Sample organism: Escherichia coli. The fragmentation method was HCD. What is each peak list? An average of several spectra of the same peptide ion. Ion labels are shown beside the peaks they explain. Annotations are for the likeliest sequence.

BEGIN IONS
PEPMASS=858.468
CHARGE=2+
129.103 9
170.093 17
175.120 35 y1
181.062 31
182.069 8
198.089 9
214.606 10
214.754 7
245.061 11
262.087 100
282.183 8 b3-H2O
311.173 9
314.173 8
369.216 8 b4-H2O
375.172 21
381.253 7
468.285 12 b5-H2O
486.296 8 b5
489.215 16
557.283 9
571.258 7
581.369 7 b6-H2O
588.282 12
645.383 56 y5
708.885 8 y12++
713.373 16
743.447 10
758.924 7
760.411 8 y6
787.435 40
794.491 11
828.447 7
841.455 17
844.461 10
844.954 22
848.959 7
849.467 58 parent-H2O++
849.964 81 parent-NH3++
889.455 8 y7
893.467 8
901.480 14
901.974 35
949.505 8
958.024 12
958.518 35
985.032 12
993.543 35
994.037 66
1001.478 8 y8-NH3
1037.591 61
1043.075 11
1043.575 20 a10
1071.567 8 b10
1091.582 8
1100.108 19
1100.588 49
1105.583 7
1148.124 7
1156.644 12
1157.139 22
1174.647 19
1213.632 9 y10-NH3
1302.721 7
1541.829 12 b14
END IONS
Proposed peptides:
1) LSVSVLVEEDGKRER (very likely, 90%)
Mods: none
Chemical formula: C72H126N22O26
Calculated monoisotopic mass: 1714.9214 Da
Share of listed intensity explained: 29%
Bonds covered: 6 of 14
From protein: Metalloprotease TldD (tldD, P0AGG8)
Protein positions: 185-199
Species: Escherichia coli